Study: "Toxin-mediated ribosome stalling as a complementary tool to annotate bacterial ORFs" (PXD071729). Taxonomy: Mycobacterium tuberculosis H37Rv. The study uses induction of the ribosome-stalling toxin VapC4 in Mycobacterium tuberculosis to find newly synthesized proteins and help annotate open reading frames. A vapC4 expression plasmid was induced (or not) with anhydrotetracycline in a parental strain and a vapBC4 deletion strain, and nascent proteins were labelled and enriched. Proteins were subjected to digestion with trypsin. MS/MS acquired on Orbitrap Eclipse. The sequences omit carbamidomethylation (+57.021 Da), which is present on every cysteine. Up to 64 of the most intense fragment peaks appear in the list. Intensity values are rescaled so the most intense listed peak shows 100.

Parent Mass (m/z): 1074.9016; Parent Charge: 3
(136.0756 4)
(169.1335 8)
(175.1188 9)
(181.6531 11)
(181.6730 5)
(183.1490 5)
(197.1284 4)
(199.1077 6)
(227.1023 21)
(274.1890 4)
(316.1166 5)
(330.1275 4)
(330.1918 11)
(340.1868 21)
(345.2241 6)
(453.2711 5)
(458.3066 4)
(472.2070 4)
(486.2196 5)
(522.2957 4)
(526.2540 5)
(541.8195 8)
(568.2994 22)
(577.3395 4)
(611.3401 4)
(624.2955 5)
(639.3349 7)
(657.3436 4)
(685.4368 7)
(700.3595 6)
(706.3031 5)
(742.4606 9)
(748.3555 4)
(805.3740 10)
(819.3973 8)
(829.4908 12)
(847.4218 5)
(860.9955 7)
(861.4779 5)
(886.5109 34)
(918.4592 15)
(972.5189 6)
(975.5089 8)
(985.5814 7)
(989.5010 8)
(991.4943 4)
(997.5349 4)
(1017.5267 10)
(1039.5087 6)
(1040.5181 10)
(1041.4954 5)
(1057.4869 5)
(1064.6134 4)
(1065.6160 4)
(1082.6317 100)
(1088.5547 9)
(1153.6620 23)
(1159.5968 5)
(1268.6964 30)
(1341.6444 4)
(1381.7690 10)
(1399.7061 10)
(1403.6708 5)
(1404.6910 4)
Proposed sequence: VAGLDDAYLVAAEDVPELLDAPVGSGGAVLAVR (confidence 99%)
Formula: C143H232N36O48 | Monoisotopic mass: 3221.6820 Da | Mass error: +0.3 ppm | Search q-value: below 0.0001 | Taxon: Mycobacterium tuberculosis | Measured neutral mass: 3221.683 Da | Stretches of unproven order: V1-Y8, E13-D14, V15-L18, G27-V29
Peak annotations: Imm-Y = 136.0756, internal-VP-CO = 169.1335, y1 = 175.1188, internal-VP = 197.1284, internal-PE-CO = 199.1077, internal-PE = 227.1023, y2 = 274.1890, internal-AED = 316.1166, internal-PEL = 340.1868, y3 = 345.2241, internal-PELL = 453.2711, y4 = 458.3066, y12++ = 541.8195, internal-PELLD = 568.2994, y13++ = 577.3395, b7-H2O = 624.2955, internal-PELLDA = 639.3349, y7 = 685.4368, y8 = 742.4606, b8 = 805.3740, y9 = 829.4908, y10 = 886.5109, b9 = 918.4592, y11 = 985.5814, b10 = 1017.5267, y12-H2O = 1064.6134, y12-NH3 = 1065.6160, y12 = 1082.6317, b11 = 1088.5547, y13 = 1153.6620, b12 = 1159.5968, y14 = 1268.6964, y15 = 1381.7690, b14 = 1403.6708